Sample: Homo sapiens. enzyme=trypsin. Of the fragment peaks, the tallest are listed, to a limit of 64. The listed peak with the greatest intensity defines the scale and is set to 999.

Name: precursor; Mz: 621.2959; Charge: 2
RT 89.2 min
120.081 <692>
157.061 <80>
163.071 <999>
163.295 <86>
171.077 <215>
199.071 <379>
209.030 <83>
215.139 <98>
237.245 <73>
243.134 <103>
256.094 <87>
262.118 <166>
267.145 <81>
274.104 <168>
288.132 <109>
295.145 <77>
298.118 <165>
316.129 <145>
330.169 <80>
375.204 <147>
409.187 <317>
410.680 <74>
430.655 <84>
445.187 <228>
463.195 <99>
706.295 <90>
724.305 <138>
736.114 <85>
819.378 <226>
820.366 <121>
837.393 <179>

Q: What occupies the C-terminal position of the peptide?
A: Glycine, G.

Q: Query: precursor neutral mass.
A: Subtract 1.00728 from the m/z and multiply the result by 2: 1240.577 Da.

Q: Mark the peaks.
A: 163.07 is y2 +SG, 316.13 is b2 +EW, 463.20 is b3 +F, 724.31 is b5 +FN, 837.39 is b6 +L, 274.10 is y3-H2O, 298.12 is b2-H2O, 445.19 is b3-H2O, 706.30 is b5-H2O, 819.38 is b6-H2O, 820.37 is b6-NH3, 288.13 is a2, 215.14 is internal-LE-CO, 243.13 is internal-LE, 262.12 is internal-FN, 295.15 is internal-FF, 375.20 is internal-FNL, 409.19 is internal-FFN, 120.08 is immonium F

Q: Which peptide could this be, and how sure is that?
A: {"EWFFNLLESG": "99%"}

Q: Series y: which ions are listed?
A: y2.

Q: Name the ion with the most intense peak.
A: m/z 163.071 is y2: the last 2 residues (SG), charge 1+.

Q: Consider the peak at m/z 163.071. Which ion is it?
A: It is y2 at m/z 163.071: the last 2 residues (SG), charge 1+.